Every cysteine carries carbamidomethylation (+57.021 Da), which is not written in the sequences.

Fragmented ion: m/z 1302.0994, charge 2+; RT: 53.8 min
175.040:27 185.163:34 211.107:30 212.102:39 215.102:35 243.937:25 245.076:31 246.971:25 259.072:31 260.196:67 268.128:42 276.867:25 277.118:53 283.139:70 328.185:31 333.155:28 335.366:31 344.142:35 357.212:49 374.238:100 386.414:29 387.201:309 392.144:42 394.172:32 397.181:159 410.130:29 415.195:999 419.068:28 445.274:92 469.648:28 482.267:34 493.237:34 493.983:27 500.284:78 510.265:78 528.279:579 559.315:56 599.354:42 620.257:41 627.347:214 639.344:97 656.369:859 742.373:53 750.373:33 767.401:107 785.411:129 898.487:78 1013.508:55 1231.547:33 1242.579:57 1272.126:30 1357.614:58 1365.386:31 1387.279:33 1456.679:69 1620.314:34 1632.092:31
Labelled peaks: y2 260.196, y3 374.238, y4 445.274, y5 559.315, y6 656.369, y7 785.411, y8 898.487, y11 1242.579, y12 1357.614, y13 1456.679, b2 211.107, b3 268.128, b4 415.195, b5 528.279, b6 627.347, b7 742.373, y3-NH3 357.212, y6-NH3 639.344, y7-H2O 767.401, b4-H2O 397.181, b5-H2O 510.265, a4 387.201, a5 500.284, a6 599.354, internal PN 212.102, internal VD 215.102, internal DE 245.076, internal EF 277.118, internal PNA 283.139, internal LVD 328.185, internal VDE 344.142, internal DEF 392.144
Peptide: IN[Ammonia-loss]GFLVDEFEVDNDDIEPNANLK
Confidence in the match: leaning

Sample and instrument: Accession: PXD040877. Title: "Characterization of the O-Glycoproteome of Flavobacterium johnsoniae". Material from Flavobacterium johnsoniae UW101 was analysed. Conditions of this sample: strain: UW101; material: soluble fraction; extract: SDS-PAGE gel bands, trypsin digest. Digestion of the proteins employed trypsin. Recorded on Orbitrap Fusion Lumos.